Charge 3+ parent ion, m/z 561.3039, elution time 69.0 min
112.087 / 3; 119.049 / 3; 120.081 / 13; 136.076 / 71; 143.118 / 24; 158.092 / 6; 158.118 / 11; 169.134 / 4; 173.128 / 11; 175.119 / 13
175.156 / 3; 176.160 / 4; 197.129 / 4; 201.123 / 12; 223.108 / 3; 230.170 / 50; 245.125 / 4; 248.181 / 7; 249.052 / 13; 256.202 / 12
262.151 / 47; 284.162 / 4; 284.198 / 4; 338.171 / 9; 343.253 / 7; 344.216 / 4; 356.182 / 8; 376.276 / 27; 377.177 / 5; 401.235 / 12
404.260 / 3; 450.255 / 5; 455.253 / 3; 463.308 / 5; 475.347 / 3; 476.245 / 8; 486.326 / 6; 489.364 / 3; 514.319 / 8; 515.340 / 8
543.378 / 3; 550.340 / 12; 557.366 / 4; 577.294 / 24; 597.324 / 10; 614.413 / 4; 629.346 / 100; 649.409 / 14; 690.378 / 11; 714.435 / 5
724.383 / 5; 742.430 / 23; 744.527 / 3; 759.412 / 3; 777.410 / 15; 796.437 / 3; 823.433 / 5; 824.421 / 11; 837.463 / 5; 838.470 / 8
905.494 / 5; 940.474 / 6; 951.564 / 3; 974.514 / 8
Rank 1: (tmt)-NGIDIYSLTVDSR
Assignment confidence: 99%
Formula: C70[13C]4H121N18[15N]O25 | Matched intensity: 62% | Backbone bonds with an ion: 12 of 12 | Protein's organism: Homo sapiens
Fragment matches: Imm-R-NH3 112.087; Imm-Y 136.076; y1-NH3 158.092; int. SL-CO 173.128; y1 175.119; int. SL 201.123; intact tag 230.170; y2-NH3 245.125; y2 262.151; b1 344.216; y3 377.177; b2 401.235; y4 476.245; a3 486.326; b3 514.319; y5 577.294; b4 629.346; y6 690.378; a5 714.435; b5 742.430; y7 777.410; b6 905.494; y8 940.474; b7-H2O 974.514

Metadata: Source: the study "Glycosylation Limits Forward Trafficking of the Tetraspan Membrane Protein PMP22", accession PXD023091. The specimen is from Homo sapiens. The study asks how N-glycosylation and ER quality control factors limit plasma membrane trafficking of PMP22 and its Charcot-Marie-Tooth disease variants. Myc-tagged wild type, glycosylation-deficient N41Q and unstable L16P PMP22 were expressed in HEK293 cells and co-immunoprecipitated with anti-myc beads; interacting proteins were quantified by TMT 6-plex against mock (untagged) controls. Experimental condition: strain: HEK293; material: cell lysate; treatment: anti-myc co-immunoprecipitation (PMP22 bait); extract: anti-myc immunoprecipitate; method: TMT 6-plex, MudPIT LC-MS/MS. Digestion of the proteins employed trypsin. How were the ions fragmented? By HCD.